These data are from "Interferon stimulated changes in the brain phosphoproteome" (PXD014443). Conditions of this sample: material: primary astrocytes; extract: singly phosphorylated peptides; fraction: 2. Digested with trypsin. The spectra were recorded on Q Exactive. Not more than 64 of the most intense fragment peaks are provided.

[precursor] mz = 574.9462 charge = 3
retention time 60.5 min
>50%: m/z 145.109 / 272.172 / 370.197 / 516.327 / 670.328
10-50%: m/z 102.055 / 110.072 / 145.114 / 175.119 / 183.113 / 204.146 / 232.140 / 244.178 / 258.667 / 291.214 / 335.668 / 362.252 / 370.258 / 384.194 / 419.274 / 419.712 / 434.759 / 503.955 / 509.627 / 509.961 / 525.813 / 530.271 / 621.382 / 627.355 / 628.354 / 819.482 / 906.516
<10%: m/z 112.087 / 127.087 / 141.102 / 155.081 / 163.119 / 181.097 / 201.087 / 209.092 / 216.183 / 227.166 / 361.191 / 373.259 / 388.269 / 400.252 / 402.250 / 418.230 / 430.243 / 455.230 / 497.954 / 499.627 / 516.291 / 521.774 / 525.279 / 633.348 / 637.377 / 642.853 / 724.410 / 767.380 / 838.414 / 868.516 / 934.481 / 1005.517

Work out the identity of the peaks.
291.214 [y1], 362.252 [y2], 419.274 [y3], 516.327 [y4], 258.667 [y4++], 244.178 [b1], 530.271 [b4], 402.250 [y3-NH3], 627.355 [y5-H2O], 670.328 [b6-H3PO4], 767.380 [b7-H3PO4], 838.414 [b8-H3PO4], 216.183 [a1], 102.055 [immonium E], 145.109 [intact tag]

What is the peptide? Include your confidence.
[iTRAQ4plex]-VNGDAS[Phospho]PAAAEPGAK[iTRAQ4plex] (confident)

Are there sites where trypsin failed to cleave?
No missed cleavages.

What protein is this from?
Myristoylated alanine-rich C-kinase substrate (Marcks, P26645), residues 41 to 55.

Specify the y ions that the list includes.
y1, y2, y3 and y4.